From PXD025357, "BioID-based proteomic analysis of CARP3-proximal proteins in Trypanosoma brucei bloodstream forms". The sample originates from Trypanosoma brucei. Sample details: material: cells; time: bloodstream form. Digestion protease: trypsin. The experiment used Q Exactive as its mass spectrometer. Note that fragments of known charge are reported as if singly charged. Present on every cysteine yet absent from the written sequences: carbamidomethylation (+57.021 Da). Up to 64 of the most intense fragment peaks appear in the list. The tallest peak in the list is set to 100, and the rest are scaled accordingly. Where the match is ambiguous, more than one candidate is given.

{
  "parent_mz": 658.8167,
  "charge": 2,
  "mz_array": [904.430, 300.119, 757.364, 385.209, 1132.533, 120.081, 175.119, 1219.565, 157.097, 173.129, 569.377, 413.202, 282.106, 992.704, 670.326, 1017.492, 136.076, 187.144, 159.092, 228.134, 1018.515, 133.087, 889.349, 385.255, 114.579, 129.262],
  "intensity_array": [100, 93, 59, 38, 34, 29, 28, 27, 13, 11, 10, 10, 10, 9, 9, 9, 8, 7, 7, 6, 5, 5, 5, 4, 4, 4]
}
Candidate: PSDIFSSFFGGR
Probability correct: 0.99
Molecular formula: C61H85N15O18; Error: -0.6 ppm; Source protein: Chaperone protein DnaJ, putative (30J2.30, Q585V4); Location: 87-98; Measured neutral mass: 1315.619 Da; Peptide ends: one end was not made by the enzyme; Residues whose order the peaks leave open: S7-G11
Fragment assignments:
mz,ion
120.081,F immonium
157.097,a2
175.119,y1
282.106,b3-H2O
300.119,b3
385.209,a4
413.202,b4
670.326,y6
757.364,y7
904.430,y8
1132.533,y10
1219.565,y11